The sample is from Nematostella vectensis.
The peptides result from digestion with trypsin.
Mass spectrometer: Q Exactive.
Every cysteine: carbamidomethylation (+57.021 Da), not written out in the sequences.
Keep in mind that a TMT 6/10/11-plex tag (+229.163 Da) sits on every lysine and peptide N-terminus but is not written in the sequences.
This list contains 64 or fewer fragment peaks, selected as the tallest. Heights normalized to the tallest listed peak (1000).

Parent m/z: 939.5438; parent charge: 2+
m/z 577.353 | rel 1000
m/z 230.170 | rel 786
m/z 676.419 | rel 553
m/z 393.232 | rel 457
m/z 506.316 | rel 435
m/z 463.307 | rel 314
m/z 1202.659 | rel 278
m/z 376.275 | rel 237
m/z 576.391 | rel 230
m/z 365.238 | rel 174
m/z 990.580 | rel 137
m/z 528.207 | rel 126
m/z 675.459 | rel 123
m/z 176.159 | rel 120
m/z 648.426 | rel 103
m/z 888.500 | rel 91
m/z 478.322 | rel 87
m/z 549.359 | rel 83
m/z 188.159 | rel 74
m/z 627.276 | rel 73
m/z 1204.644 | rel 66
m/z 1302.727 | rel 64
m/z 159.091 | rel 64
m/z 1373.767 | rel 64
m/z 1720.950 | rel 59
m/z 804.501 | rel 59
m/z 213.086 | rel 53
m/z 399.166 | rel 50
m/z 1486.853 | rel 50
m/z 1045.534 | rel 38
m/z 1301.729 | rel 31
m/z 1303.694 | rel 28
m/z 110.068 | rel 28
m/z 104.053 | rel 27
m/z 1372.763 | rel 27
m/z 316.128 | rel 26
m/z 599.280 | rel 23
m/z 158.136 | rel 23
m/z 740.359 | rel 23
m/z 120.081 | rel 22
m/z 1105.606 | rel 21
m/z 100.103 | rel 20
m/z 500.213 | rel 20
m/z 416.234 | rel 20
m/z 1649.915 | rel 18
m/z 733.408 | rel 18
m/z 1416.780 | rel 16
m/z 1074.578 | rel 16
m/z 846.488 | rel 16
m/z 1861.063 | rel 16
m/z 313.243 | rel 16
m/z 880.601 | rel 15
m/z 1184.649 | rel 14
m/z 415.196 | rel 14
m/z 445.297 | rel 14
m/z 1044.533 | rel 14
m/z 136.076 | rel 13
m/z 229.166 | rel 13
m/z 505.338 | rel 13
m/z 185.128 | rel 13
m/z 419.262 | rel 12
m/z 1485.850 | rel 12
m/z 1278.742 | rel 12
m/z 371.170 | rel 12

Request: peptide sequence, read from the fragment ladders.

The 2+ precursor at m/z 939.5438 corresponds to a neutral mass of 1877.073 Da.

y series read C-terminus first; origin at water plus a proton (19.018):
y1 376.275: +357.257 = K(+229.16)
y2 463.307: +87.032 = S
y3 576.391: +113.084 = L/I
y4 675.459: +99.068 = V
y5 804.501: +129.042 = E
y6 990.580: +186.079 = W
y7 1105.606: +115.026 = D
y8 1202.659: +97.053 = P
y9 1301.729: +99.070 = V
y10 1372.763: +71.034 = A
y11 1485.850: +113.087 = L/I
Difference between MH+ and the last y ion: 392.23 = Y with the terminal +229.16

Take a proton (1.007) as the start and read the b series from the N-terminus:
b1 393.232: +392.225 = Y with the terminal +229.16
b2 506.316: +113.084 = L/I
b3 577.353: +71.037 = A
b4 676.419: +99.066 = V
b6 888.500: +212.081 = a gap (could be D + P, in either order)
b7 1074.578: +186.078 = W

The matching sequence is YLAVPDWEVLSK, which has a calculated mass of 1877.070 Da. These steps cannot tell L from I.

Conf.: 0.99
Fragment assignments: imm(Y) at 136.08; imm(W) at 159.09; LA internal at 185.13; PD internal at 213.09; cleaved tag at 230.17; WE internal at 316.13; a1 at 365.24; y1 at 376.28; b1 at 393.23; PDW internal at 399.17; WEV internal at 415.20; y2-H2O at 445.30; y2 at 463.31; a2 at 478.32; b2 at 506.32; PDWE internal at 528.21; a3 at 549.36; y3 at 576.39; b3 at 577.35; PDWEV internal at 627.28; a4 at 648.43; y4 at 675.46; b4 at 676.42; PDWEVL internal at 740.36; y5 at 804.50; b6 at 888.50; y6 at 990.58; b7 at 1074.58; y7 at 1105.61; y8-H2O at 1184.65; y8 at 1202.66; y9 at 1301.73; y10 at 1372.76; y11 at 1485.85